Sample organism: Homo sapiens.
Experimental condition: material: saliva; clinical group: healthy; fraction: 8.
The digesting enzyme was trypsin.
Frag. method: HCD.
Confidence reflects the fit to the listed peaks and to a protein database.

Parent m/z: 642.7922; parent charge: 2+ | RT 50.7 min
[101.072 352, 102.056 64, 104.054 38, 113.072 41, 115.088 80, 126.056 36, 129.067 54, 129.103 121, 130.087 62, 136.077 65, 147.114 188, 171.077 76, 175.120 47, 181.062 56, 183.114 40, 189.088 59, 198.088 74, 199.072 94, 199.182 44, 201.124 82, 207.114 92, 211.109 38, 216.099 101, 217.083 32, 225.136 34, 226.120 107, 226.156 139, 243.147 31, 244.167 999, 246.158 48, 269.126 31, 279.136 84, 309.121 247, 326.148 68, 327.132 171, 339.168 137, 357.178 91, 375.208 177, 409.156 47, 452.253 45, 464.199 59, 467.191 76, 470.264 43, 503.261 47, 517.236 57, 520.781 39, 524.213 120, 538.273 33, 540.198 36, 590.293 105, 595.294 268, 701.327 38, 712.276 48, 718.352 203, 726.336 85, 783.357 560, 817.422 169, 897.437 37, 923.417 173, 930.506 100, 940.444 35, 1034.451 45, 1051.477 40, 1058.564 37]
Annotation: 147.114 = y1 +K, 244.167 = y2 +P, 375.208 = y3 +M, 538.273 = y4 +Y, 595.294 = y5 +G, 726.336 = y6 +M, 783.357 = y7 +G, 940.444 = y8 +R[+0.9840], 217.083 = b2 +ES, 129.103 = y1-18, 130.087 = y1-17, 226.156 = y2-18, 923.417 = y8-17, 1051.477 = y9-17, 199.072 = b2-18, 327.132 = b3-18, 102.056 = a1, 189.088 = a2, 198.088 = int. SQ-18, 216.099 = int. SQ, 409.156 = int. GMGY, 101.072 = imm Q, 104.054 = imm M, 136.077 = imm Y
Sequence: ESQR[+0.9840]GMGYMPK
Estimated probability: 99%
Alternatives: none close
Molecular formula: C53H85N15O18S2 | Mass error: +4.7 ppm | Explained intensity: 58% | Protein's organism: Homo sapiens | Residues whose order the peaks leave open: E1-S2